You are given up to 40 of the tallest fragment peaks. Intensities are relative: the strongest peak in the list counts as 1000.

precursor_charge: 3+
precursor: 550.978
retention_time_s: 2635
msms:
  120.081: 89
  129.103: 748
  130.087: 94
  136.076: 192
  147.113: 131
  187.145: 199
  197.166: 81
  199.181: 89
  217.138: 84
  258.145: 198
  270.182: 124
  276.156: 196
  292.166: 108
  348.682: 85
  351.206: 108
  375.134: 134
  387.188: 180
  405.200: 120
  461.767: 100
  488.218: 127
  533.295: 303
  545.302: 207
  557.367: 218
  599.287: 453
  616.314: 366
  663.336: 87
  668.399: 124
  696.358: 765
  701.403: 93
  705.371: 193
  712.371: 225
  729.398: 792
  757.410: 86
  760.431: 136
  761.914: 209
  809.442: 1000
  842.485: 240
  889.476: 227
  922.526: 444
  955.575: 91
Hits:
* KLMENILLYKEEK	99%
Theoretical neutral mass: 1649.9062 Da
Share of listed intensity explained: 83%
Bonds covered: 10 of 12
Protein: Interleukin-1 receptor-associated kinase-like 2 (IRAK2, O43187)
Organism: Homo sapiens
Residues whose order the peaks leave open: M3-N5
Labelled peaks:
y_1-H2O: 129.103
y_1-NH3: 130.087
immonium Y: 136.076
y_1: 147.113
y_2-H2O: 258.145
y_2: 276.156
int. YK: 292.166
y_5 2+: 348.682
int. MEN: 375.134
y_3-H2O: 387.188
y_3: 405.200
y_7 2+: 461.767
int. LMEN: 488.218
y_4: 533.295
precursor-NH3 3+: 545.302
b_5-NH3: 599.287
b_5: 616.314
y_5: 696.358
a_6: 701.403
y_11 2+: 705.371
b_6-NH3: 712.371
b_6: 729.398
y_12 2+: 761.914
y_6: 809.442
b_7: 842.485
y_7: 922.526
b_8: 955.575

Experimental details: The sample material stems from Homo sapiens. The protein sample was treated with trypsin for digestion. Frag. method: HCD.